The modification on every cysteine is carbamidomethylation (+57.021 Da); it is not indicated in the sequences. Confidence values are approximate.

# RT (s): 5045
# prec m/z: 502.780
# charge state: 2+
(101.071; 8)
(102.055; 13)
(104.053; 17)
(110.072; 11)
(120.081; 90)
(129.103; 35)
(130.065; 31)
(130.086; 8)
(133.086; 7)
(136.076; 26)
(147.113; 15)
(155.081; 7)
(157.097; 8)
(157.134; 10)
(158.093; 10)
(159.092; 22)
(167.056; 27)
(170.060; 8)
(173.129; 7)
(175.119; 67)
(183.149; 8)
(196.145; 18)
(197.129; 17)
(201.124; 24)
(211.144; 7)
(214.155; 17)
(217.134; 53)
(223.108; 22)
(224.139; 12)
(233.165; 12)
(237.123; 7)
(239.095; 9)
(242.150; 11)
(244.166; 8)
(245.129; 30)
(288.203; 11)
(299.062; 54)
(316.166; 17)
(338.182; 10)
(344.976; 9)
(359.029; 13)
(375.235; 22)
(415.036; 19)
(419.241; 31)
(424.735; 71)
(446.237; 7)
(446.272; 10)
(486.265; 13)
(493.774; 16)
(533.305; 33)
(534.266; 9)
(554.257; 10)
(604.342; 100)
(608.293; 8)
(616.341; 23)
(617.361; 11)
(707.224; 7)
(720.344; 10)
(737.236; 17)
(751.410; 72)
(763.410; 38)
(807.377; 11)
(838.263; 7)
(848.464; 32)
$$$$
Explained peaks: {"y1": 175.119, "y4": 446.272, "y5": 533.305, "y6": 604.342, "y7": 751.410, "y8": 848.464, "y8^2": 424.735, "b1": 157.097, "y1-NH3": 158.093, "a1": 129.103, "p-H2O^2": 493.774, "internal-SL-CO": 173.129, "internal-SL": 201.124, "internal-PF-CO": 217.134, "internal-PF": 245.129, "internal-PFA": 316.166, "imm(F)": 120.081}
Rank 1: (+43.01)-IPFASLASR
Est. probability: 98%
PTMs: carbamylation on the N-terminus | Formula: C45H73N13O13 | Explained intensity: 49% | Backbone bonds with an ion: 6 of 8 | Protein match: Glycogen debranching enzyme (AGL, P35573) | Precursor neutral mass: 1003.545 Da | Residues whose order the peaks leave open: L6-S8

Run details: Species: Homo sapiens. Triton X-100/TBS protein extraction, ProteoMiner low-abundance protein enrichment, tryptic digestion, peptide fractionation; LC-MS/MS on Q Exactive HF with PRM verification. The sample: material: kidney tissue; method: LC-MS/MS, Q Exactive HF. Digest: trypsin. Note that fragmentation was by HCD.